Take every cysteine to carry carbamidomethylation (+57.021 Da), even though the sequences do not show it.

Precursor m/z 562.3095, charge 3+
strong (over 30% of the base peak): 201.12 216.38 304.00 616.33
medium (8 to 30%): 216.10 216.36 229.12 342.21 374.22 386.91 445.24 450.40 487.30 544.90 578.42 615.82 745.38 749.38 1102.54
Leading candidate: DILLKDELEEIQAR
Confidence: 99%
Modifications: none
Precursor error: +1.4 ppm
Share of listed intensity explained: 47%
Bonds covered: 8 of 13
From protein: NADH-cytochrome b5 reductase (cyb5r1, Q7ZVF8)
Location: 218-231
Measured neutral mass: 1683.907 Da
Order not fixed by the main ion series: D1-I2, D6-L8, Q12-R14
Fragment annotation:
* 201.12 = a2
* 229.12 = b2
* 342.21 = b3
* 374.22 = y3
* 487.30 = y4
* 615.82 = y10²⁺
* 616.33 = y5
* 745.38 = y6
* 1102.54 = y9

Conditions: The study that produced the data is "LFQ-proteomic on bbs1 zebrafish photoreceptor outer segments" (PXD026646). The sample originates from Danio rerio. Sample details: material: photoreceptor outer segments (retina); genotype: wild type sibling; time: adult, 5 months; extract: sucrose gradient enriched outer segments. Protein cleavage by trypsin. For these measurements the instrument was Q Exactive HF and fragmentation was done by HCD.